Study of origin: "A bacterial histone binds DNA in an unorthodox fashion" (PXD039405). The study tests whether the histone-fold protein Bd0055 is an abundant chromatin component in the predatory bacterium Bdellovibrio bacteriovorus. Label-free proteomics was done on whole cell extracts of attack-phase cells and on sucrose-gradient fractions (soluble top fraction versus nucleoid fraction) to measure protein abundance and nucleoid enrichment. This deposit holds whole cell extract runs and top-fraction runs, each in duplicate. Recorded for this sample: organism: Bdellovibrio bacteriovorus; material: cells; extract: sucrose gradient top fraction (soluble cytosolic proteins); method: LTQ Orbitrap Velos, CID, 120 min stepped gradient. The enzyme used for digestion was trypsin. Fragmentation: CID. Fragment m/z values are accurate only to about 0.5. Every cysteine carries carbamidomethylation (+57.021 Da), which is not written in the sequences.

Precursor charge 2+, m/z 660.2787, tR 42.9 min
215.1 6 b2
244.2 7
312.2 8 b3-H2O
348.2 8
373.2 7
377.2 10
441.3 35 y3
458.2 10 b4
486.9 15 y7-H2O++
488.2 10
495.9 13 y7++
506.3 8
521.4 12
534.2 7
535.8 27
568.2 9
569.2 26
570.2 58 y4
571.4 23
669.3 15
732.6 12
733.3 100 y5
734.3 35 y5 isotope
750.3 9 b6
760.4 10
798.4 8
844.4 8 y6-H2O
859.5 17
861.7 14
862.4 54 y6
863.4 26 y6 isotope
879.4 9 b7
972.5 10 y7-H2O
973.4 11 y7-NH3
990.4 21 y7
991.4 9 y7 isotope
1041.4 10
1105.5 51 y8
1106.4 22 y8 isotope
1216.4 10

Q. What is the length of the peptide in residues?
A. Length: 10 residues.

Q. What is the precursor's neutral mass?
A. The value is 1318.543 Da, the product of (m/z − 1.00728) and 2.

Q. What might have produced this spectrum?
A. LTDQEYEM(ox)M(ox)K - 0.99

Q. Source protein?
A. Putative integral membrane protein containing HD domain (Bd2421, Q6MKH2, Bdellovibrio bacteriovorus), residues 83 to 92.

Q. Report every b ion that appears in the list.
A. b2, b4, b6 and b7.

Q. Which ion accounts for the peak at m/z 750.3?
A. The ion b6 accounts for m/z 750.3: the first 6 residues (LTDQEY), charge 1+.

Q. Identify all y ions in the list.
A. y3, y4, y5, y6, y7 and y8.